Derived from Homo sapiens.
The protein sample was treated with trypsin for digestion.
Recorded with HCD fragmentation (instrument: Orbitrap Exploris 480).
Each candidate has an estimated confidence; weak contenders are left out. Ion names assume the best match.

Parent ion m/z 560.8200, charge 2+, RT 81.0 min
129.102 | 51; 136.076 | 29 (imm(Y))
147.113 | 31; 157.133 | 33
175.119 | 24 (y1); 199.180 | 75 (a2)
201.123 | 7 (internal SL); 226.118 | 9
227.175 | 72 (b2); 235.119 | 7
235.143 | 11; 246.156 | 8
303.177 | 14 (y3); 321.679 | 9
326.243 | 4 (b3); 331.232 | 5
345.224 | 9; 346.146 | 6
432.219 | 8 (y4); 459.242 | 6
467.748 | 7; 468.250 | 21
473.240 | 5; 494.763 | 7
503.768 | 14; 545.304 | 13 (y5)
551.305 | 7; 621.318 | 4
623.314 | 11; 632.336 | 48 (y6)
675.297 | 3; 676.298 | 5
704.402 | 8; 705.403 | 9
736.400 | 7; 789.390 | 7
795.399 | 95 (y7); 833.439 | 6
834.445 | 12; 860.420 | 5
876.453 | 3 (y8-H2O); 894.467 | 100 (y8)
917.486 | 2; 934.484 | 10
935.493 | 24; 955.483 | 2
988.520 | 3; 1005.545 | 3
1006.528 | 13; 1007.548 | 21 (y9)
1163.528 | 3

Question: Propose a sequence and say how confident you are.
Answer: ILVYSLEAGR
Confidence in the match: 99%

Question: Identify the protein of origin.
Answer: F-box/WD repeat-containing protein 8 (FBXW8, Q8N3Y1), residues 414 to 423.

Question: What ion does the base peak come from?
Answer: mz=894.467; ion=y8; description=the last 8 residues (VYSLEAGR), charge 1+

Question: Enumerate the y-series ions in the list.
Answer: y1, y3, y4, y5, y6, y7, y8 and y9.